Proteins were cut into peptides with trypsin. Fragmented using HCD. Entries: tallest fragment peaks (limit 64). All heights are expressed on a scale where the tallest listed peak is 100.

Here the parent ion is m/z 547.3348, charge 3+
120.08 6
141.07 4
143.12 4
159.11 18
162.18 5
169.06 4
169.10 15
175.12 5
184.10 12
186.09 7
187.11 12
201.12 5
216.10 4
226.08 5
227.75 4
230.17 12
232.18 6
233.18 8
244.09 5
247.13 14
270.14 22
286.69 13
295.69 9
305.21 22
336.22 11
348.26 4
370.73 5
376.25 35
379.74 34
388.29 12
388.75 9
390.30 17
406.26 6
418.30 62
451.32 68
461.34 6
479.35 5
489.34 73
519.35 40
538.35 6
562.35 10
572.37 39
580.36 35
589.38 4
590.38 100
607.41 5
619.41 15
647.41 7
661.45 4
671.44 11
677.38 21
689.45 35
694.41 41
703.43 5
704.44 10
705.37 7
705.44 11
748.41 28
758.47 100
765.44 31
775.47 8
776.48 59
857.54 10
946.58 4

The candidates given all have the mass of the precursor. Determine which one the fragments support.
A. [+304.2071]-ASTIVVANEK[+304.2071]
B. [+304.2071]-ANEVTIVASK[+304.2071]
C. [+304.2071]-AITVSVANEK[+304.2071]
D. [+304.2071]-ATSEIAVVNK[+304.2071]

The answer is C. Matched fragment ions of the b and y series: 7 for A, 3 for B, 10 for C and 2 for D.

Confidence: confident
Fragment ions: internal VS-CO = 159.11 | internal VS-H2O = 169.10 | internal AN = 186.09 | internal VS = 187.11 | internal TV = 201.12 | internal NE-CO = 216.10 | internal NE-H2O = 226.08 | internal NE = 244.09 | tag ion = 305.21 | a1 = 348.26 | b1 = 376.25 | y1 = 451.32 | a2 = 461.34 | b2 = 489.34 | y2-H2O = 562.35 | b3-H2O = 572.37 | y2 = 580.36 | b3 = 590.38 | a4 = 661.45 | b4-H2O = 671.44 | y3-NH3 = 677.38 | b4 = 689.45 | y3 = 694.41 | y4-NH3 = 748.41 | b5-H2O = 758.47 | y4 = 765.44 | b5 = 776.48 | b6-H2O = 857.54 | b7 = 946.58